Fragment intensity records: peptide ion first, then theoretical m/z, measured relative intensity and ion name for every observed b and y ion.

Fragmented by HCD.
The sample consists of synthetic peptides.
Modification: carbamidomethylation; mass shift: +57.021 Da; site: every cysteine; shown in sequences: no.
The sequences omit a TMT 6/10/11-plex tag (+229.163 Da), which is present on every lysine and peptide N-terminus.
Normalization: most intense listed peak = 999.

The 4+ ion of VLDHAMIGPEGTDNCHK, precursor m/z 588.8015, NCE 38
257.1710[40] y2^2+;
329.2386[30] b1;
337.1863[20] y3^2+;
347.7079[999] b4^2+;
376.2757[430] y1;
383.2265[579] b5^2+;
394.2078[40] y4^2+;
442.3227[40] b2;
448.7467[90] b6^2+;
451.7212[30] y5^2+;
505.2887[10] b7^2+;
513.3347[200] y2;
530.7558[90] y7^2+;
533.7995[30] b8^2+;
557.3496[659] b3;
595.2771[30] y8^2+;
643.8035[120] y9^2+;
672.3142[180] y10^2+;
673.3653[80] y3;
675.3579[20] b11^2+;
694.4086[80] b4;
728.8563[30] y11^2+;
765.4457[70] b5;
787.4082[70] y4;
896.4861[30] b6;
902.4352[50] y5;
1003.4828[20] y6;
1060.5043[50] y7

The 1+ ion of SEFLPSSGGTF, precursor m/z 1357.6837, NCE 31
317.2022[60] b1;
446.2448[350] b2;
468.2089[10] y5;
593.3132[999] b3;
652.2937[250] y7;
706.3973[999] b4;
765.3777[40] y8;
803.4501[50] b5;
890.4821[90] b6;
977.5141[60] b7;
1034.5356[50] b8;
1091.5570[50] b9;
1192.6047[40] b10

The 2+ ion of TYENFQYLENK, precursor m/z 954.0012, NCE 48
331.2179[999] b1;
376.2757[310] y1;
490.3187[250] y2;
494.2812[400] b2;
619.3613[140] y3;
623.3238[539] b3;
732.4453[50] y4;
737.3668[599] b4;
884.4351[160] b5;
895.5087[20] y5;
1012.4937[150] b6

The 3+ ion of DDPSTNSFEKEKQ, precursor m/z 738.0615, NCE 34
147.0764[43] y1;
345.1971[239] b1;
460.2241[999] b2;
495.8210[109] y4^2+;
504.3343[109] y2;
560.3423[22] y5^2+;
633.3769[65] y3;
633.8765[22] y6^2+;
644.3089[43] b4;
677.3926[43] y7^2+;
734.4140[43] y8^2+;
745.3566[22] b5;
784.9379[22] y9^2+;
790.4039[22] b10^2+;
828.4539[43] y10^2+;
859.3995[43] b6;
876.9803[521] y11^2+;
934.4937[43] y12^2+;
946.4315[22] b7;
990.6348[22] y4;
1119.6774[22] y5;
1222.5425[22] b9

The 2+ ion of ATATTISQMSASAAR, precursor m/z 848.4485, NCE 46
175.1190[999] y1;
246.1561[120] y2;
301.2073[809] b1;
317.1932[70] y3;
402.2550[490] b2;
404.2252[120] y4;
473.2921[420] b3;
475.2623[60] y5;
562.2944[90] y6;
574.3398[400] b4;
675.3875[639] b5;
788.4716[210] b6;
875.5035[100] b7;
908.4254[100] y9

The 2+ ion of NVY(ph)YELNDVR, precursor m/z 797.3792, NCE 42
175.1190[350] y1;
274.1874[999] y2;
344.2131[310] b1;
389.2143[30] y3;
443.2816[190] b2;
503.2572[20] y4;
616.3413[60] y5;
686.3112[130] b3;
745.3839[20] y6;
849.3745[60] b4;
908.4472[20] y7;
978.4171[90] b5;
1091.5012[10] b6;
1205.5441[10] b7;
1250.5453[10] y9;
1320.5710[10] b8

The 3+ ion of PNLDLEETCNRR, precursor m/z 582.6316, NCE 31
175.1190[190] y1;
223.1351[20] y3^2+;
303.1505[20] y4^2+;
353.6743[280] y5^2+;
418.1956[320] y6^2+;
441.2659[80] b2;
482.7169[20] y7^2+;
539.2589[999] y8^2+;
554.3500[70] b3;
596.7724[20] y9^2+;
605.2936[10] y4;
653.3145[20] y10^2+;
669.3769[799] b4;
706.3413[20] y5;
710.3359[20] y11^2+;
782.4610[180] b5;
786.3879[180] b11^2+;
835.3839[20] y6;
911.5035[220] b6;
1040.5461[120] b7;
1077.5106[10] y8;
1141.5939[10] b8

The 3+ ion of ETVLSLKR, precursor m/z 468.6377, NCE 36
175.1190[999] y1;
266.6920[50] y2^2+;
323.2341[60] y3^2+;
359.2128[190] b1;
366.7501[50] y4^2+;
423.2921[50] y5^2+;
460.2605[450] b2;
472.8264[60] y6^2+;
523.3502[310] y7^2+;
559.3289[659] b3;
615.3971[509] b7^2+;
672.4130[250] b4;
732.4929[70] y4;
759.4450[200] b5;
845.5770[50] y5;
872.5291[40] b6;
1045.6931[30] y7